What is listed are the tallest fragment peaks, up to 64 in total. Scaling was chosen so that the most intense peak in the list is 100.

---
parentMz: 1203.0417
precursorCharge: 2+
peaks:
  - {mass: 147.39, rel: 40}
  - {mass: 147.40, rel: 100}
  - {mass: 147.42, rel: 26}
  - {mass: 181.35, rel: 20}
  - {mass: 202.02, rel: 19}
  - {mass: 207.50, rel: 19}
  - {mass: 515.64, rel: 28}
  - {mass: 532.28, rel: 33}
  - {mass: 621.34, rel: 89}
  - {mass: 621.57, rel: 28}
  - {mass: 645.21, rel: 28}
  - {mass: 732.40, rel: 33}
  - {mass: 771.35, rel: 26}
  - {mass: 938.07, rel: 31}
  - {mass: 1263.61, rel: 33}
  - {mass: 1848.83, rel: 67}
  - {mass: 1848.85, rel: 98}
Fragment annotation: 532.28 (y6), 732.40 (y8), 1263.61 (y15), 1848.83 (y22)
Likeliest peptide: TSPAEAPGSAGSESGGSGADSIGGVSGR (prob. 60%); something unlisted (prob. 40%)
Observed mass: 2404.069 Da

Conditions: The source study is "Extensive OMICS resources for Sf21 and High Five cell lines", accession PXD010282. Organisms in this study: Spodoptera frugiperda and Trichoplusia ni. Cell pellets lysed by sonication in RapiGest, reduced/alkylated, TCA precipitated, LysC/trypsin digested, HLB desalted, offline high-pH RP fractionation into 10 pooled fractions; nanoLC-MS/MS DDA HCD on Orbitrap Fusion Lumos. Proteolysis: trypsin. These are deconvoluted peaks, so an ion of higher charge, the precursor included, can appear at its 1+ m/z.